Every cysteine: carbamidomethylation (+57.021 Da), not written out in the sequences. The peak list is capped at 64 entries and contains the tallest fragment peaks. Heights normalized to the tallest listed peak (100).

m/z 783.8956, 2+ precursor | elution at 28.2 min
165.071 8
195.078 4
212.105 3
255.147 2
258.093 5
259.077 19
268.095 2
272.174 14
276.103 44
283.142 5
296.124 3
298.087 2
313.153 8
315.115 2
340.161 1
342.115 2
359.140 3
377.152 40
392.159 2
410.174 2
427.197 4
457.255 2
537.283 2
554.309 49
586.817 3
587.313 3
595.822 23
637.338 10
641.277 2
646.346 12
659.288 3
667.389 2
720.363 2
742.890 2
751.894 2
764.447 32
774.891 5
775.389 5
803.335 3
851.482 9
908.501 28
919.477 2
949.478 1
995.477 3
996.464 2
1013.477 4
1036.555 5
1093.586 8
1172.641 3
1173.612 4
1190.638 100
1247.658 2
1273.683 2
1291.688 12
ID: M[Oxidation]QTPGQGSPLPGQPR (99%)
Calculated monoisotopic mass: 1565.7620 Da; Share of listed intensity explained: 93%; Backbone bonds with an ion: 11 of 14; From protein: CHD1 helical C-terminal domain containing protein 1 (CHCT1, Q86WR6); Residues: 187-201; Taxon: Homo sapiens; Neutral mass: 1565.777 Da
Matched peaks: {"212.105": "b2-CH4SO", "255.147": "y2-NH3", "258.093": "b2-H2O", "259.077": "b2-NH3", "272.174": "y2", "276.103": "b2", "283.142": "PGQ internal", "313.153": "b3-CH4SO", "359.140": "b3-H2O", "377.152": "b3", "427.197": "PGQGS internal", "457.255": "y4", "537.283": "y5-NH3", "554.309": "y5", "586.817": "y12-H2O++", "587.313": "y12-NH3++", "595.822": "y12++", "637.338": "y13-H2O++", "641.277": "b6-H2O", "646.346": "y13++", "659.288": "b6", "667.389": "y6", "751.894": "prec-CH4SO++", "764.447": "y7", "774.891": "prec-H2O++", "775.389": "prec-H2O++ isotope", "803.335": "b8", "851.482": "y8", "908.501": "y9", "949.478": "b10-CH4SO", "995.477": "b10-H2O", "1013.477": "b10", "1036.555": "y10", "1093.586": "y11", "1173.612": "y12-NH3", "1190.638": "y12", "1273.683": "y13-H2O", "1291.688": "y13"}

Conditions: Taxon: Homo sapiens. Precursor fragmentation: HCD.